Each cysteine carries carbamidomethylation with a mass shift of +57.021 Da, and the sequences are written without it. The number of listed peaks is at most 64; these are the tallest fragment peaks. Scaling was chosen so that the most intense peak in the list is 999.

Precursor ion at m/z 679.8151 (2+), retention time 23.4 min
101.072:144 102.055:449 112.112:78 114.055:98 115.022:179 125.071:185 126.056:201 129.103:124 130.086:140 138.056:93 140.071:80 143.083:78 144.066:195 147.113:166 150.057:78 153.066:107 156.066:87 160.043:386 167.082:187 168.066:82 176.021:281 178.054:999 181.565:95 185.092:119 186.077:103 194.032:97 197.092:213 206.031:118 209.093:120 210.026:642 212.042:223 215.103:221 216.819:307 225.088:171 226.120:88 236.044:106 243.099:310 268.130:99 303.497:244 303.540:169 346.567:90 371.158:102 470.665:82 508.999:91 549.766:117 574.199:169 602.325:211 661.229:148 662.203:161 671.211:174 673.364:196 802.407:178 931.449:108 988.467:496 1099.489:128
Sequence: [Acetyl]-AEQGEEAANAAQK (80%)
Neutral mass: 1357.616 Da
Annotated peaks: 988.47 [y(10)], 102.06 [imm E], 243.10 [b(2)], 215.10 [a(2)], 602.33 [y(6)], 673.36 [y(7)], 802.41 [y(8)], 225.09 [b(2)-H2O], 147.11 [y(1)], 101.07 [imm Q], 130.09 [y(1)-NH3], 129.10 [y(1)-H2O], 549.77 [y(11)-H2O++], 931.45 [y(9)], 371.16 [b(3)], 114.06 [b(1)]

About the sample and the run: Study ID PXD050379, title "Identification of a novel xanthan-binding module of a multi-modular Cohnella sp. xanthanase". Sample source (organism): Cohnella sp. Sample details: strain: 56 VKM B-36720; genome: JAZDQE000000000; material: culture supernatant (secretome); extract: in-gel tryptic digest. Digestion was done with trypsin. The instrument was Q Exactive HF, and the fragmentation method was HCD.